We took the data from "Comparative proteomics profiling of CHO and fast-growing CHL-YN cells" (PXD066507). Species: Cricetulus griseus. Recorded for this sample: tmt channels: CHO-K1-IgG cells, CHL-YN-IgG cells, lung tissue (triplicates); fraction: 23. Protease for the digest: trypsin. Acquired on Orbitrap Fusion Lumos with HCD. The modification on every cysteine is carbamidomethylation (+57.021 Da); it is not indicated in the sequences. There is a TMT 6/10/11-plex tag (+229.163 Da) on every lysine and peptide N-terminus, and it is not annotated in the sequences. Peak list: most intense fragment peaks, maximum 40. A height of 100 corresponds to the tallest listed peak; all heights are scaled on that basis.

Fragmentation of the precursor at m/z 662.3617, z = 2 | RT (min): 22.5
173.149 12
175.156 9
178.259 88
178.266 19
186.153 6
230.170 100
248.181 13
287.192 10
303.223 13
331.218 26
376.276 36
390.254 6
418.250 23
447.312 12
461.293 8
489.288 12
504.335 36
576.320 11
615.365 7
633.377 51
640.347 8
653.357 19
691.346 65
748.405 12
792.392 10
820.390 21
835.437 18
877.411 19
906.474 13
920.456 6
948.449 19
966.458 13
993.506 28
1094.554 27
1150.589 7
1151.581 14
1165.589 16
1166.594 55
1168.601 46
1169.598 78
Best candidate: TSASDEGAK
Confidence: 99%
PTMs: only the fixed ones
Molecular formula: C49[13C]8H96N12[15N]2O21
Calculated mass: 1322.7084 Da
Precursor mass error: +0.4 ppm
Matched intensity: 58%
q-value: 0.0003
Stretches of unproven order: none
Peak labels: 376.276 = y1, 447.312 = y2, 504.335 = y3, 633.377 = y4, 748.405 = y5, 835.437 = y6, 906.474 = y7, 993.506 = y8, 331.218 = b1, 418.250 = b2, 489.288 = b3, 576.320 = b4, 691.346 = b5, 820.390 = b6, 877.411 = b7, 948.449 = b8, 615.365 = y4-H2O, 303.223 = a1, 390.254 = a2, 461.293 = a3, 792.392 = a6, 920.456 = a8, 653.357 = precursor-H2O 2+, 230.170 = intact tag